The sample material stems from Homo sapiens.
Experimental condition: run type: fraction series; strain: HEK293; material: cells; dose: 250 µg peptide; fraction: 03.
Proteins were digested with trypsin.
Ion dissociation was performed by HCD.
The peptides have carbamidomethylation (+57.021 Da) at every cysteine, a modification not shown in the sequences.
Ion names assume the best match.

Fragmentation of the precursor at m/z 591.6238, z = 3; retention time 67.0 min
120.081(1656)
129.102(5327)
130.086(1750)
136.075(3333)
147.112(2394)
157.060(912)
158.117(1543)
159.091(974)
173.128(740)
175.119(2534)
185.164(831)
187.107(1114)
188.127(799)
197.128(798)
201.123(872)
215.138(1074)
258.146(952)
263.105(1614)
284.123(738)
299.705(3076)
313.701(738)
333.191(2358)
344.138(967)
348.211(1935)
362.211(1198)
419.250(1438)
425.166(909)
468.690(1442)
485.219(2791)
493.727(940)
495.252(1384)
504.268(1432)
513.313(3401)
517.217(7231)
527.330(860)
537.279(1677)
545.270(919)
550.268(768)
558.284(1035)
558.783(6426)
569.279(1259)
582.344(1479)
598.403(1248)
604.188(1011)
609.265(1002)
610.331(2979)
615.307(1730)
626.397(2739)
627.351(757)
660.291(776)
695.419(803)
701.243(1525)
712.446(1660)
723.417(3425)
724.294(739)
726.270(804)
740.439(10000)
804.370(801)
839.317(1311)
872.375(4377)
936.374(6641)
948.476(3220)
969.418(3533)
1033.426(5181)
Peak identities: 147.112 is y1 +K, 333.191 is y2 +W, 609.265 is y4 +M[Oxidation]E, 724.294 is y5 +D, 839.317 is y6 +D, 936.374 is y7 +P, 468.690 is y7(2+), 1033.426 is y8 +P, 517.217 is y8(2+), 513.313 is b4, 626.397 is b5 +I, 313.701 is b5(2+), 740.439 is b6 +N, 419.250 is b7(2+) +P, 129.102 is y1-H2O, 130.086 is y1-NH3, 545.270 is y4-CH4SO, 872.375 is y7-CH4SO, 485.219 is y8-CH4SO(2+), 723.417 is b6-NH3, 362.211 is b6-NH3(2+), 598.403 is a5, 712.446 is a6, 425.166 is int(PPDD), 604.188 is int(PDDM[Oxidation]E), 701.243 is int(PPDDM[Oxidation]E), 159.091 is imm(W)
Sequence: RKVEINPPDDM[Oxidation]EWK
Match confidence: 99%
Other possibilities: none close
PTMs: oxidation on M11
Formula: C77H121N21O25S
Calculated mass: 1771.8563 Da
Error: -3.8 ppm
Matched intensity: 56%
Protein's organism: Homo sapiens
Order taken from the database: R1-E4, M11-E12